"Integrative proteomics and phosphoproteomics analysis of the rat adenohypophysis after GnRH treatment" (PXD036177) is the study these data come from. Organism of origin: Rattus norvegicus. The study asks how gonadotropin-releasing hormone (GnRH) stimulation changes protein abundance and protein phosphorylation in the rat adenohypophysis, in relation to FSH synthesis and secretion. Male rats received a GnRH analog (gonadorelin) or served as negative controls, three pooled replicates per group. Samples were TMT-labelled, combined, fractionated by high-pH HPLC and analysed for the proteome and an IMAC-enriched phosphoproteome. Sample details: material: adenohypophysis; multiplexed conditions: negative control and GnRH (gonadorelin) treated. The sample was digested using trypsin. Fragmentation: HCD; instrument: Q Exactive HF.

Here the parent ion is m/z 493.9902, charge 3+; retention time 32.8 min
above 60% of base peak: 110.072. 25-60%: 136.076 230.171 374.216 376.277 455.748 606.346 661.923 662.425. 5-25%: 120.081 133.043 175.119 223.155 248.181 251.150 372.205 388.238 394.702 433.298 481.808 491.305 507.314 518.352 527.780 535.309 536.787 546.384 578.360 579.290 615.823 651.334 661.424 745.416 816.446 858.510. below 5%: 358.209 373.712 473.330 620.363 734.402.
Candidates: {"(tmt)-K(tmt)FLDAAK(tmt)": "probable"}
Theoretical neutral mass: 1478.9429 Da; Mass error: +3.9 ppm; Explained intensity: 16%; Backbone bonds with an ion: 2 of 6; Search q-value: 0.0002; From protein: Regulator of MON1-CCZ1 complex (Rmc1, Q5PPI8); Measured neutral mass: 1478.949 Da
Fragment assignments: tag ion = 230.171, y1 = 376.277, b4^2+ = 481.808, y3 = 518.352, imm(F) = 120.081